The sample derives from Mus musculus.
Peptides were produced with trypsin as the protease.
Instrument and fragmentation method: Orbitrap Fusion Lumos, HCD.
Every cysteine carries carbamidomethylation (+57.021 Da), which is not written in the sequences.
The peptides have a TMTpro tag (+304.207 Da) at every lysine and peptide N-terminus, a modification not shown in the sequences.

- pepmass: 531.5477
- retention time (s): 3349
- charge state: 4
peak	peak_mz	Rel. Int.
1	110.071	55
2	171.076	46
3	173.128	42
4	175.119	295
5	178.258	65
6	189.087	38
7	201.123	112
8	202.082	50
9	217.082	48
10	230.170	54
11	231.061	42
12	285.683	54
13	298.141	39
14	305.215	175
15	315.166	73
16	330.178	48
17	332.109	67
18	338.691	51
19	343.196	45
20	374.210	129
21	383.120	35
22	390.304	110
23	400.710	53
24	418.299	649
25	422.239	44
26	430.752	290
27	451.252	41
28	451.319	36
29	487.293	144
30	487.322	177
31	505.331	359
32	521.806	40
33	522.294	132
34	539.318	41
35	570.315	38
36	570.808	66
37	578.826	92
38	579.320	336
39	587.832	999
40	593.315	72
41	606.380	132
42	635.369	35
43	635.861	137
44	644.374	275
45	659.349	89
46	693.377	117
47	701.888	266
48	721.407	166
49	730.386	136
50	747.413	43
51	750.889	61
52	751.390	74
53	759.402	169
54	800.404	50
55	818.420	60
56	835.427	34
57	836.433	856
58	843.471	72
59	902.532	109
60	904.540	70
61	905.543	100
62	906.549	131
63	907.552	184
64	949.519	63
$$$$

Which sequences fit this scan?
LSTDDLNSLIAHAHRR
Assignment confidence: confident, 99%
Competing matches: none

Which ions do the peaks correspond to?
y10++ at 587.832, b5 at 836.433, b1 at 418.299, b2 at 505.331, y10-NH3++ at 579.320, y1 at 175.119, y7++ at 430.752, y11++ at 644.374, y12++ at 701.888, b2-H2O at 487.322, intact tag at 305.215, y13++ at 759.402, b4 at 721.407, y8++ at 487.293, y11-NH3++ at 635.861, y6-NH3 at 730.386, b3 at 606.380, y4-NH3 at 522.294, y6++ at 374.210, y12-NH3++ at 693.377, int(SL) at 201.123, a1 at 390.304, y10-H2O++ at 578.826, y5-NH3 at 659.349, y13-NH3++ 13C at 751.390, int(LNS) at 315.166, y7-NH3 at 843.471, int(TDD) at 332.109, b6 at 949.519, y13-NH3++ at 750.889, b5-H2O at 818.420, Imm-H at 110.071, y5++ at 338.691, int(NS) at 202.082, int(TD) at 217.082, y5-NH3++ at 330.178, int(ST-H2O) at 171.076, y7-NH3++ at 422.239, y6 at 747.413, int(SL-CO) at 173.128, int(DD) at 231.061, y3-NH3 at 451.252, y4 at 539.318, y9-H2O++ at 521.806, int(ST) at 189.087, y11-H2O++ at 635.369

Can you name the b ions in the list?
b1, b2, b3, b4, b5 and b6.

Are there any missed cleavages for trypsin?
1 missed, following R15.

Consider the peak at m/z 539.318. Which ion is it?
m/z 539.318 represents y4, namely the last 4 residues (AHRR), charge 1+.